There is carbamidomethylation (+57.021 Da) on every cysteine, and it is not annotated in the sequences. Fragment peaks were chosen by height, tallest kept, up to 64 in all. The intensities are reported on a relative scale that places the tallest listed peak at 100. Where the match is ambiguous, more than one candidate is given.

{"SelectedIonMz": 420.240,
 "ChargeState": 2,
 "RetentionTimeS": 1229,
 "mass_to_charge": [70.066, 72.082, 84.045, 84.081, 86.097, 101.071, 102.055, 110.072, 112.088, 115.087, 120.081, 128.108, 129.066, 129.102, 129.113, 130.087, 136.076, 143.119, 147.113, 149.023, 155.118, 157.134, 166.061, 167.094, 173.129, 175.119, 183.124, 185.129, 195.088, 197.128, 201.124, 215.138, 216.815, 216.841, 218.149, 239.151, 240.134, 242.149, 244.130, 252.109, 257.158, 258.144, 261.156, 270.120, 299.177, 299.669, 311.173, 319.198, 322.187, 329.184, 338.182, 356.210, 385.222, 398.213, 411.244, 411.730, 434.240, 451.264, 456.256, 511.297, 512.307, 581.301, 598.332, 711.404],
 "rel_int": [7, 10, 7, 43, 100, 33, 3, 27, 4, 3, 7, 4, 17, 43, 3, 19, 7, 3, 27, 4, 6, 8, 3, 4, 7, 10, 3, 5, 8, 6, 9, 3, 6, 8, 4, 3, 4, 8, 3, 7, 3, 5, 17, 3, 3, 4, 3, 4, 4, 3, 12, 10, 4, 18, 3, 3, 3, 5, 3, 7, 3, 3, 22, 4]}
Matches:
- GALSIHNK (prob. 99%)
Modified residues: none
Elemental formula: C36H62N12O11
Calculated mass: 838.4661 Da
Matched intensity: 73%
Precursor neutral mass: 838.465 Da
Residues the ladder does not order: G1-A2
Matched peaks:
imm. K-NH3 84.081
imm. L/I 86.097
a2 101.071
imm. H 110.072
b2 129.066
y1-H2O 129.102
y1-NH3 130.087
y1 147.113
int(AL-CO) 157.134
int(LS-CO) 173.129
int(AL) 185.129
int(LS) 201.124
b3 242.149
y2-NH3 244.130
int(HN) 252.109
y2 261.156
y5²⁺ 299.669
b4-H2O 311.173
b4 329.184
b7-H2O²⁺ 338.182
y6²⁺ 356.210
y3 398.213
parent-NH3²⁺ 411.730
int(LSIH) 451.264
y4 511.297
y5-NH3 581.301
y5 598.332
y6 711.404

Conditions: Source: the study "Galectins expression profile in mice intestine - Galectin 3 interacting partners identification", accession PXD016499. The sample comes from Mus musculus. Digestion protease: trypsin. Fragmentation technique: HCD.